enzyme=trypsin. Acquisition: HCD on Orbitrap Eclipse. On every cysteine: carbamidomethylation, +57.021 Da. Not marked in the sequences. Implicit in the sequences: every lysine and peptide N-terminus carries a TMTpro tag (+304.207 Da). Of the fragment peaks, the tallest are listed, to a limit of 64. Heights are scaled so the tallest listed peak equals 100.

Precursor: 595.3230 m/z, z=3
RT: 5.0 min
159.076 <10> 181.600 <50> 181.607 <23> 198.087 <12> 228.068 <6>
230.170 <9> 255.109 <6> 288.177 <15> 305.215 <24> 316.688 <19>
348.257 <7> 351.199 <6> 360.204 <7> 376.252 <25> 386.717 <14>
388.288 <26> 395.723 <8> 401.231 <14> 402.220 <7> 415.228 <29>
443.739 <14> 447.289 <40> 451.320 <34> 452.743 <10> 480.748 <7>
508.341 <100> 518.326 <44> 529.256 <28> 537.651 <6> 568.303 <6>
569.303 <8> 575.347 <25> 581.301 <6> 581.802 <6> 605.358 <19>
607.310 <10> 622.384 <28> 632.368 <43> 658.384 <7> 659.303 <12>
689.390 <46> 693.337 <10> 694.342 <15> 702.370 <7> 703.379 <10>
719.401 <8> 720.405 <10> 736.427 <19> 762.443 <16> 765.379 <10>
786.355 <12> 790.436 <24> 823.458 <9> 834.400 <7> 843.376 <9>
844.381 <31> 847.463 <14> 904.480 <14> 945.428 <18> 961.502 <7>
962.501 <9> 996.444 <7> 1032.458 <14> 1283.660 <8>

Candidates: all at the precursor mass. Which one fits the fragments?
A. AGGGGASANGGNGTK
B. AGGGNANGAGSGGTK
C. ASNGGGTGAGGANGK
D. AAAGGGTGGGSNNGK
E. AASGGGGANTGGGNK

Answer: D
Totals of matched b and y ions: 2 for A, 2 for B, 4 for C, 15 for D and 5 for E.

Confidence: 99%
Labelled peaks: 508.341: y2; 689.390: b6; 518.326: b3; 632.368: b5; 447.289: b2; 451.320: y1; 622.384: y3; 575.347: b4; 376.252: b1; 790.436: b7; 305.215: intact tag; 605.358: y3-NH3; 736.427: y4; 762.443: a7; 904.480: b9; 847.463: b8; 159.076: int. GT; 823.458: y5; 719.401: y4-NH3; 348.257: a1; 360.204: y4-NH3^2; 961.502: b10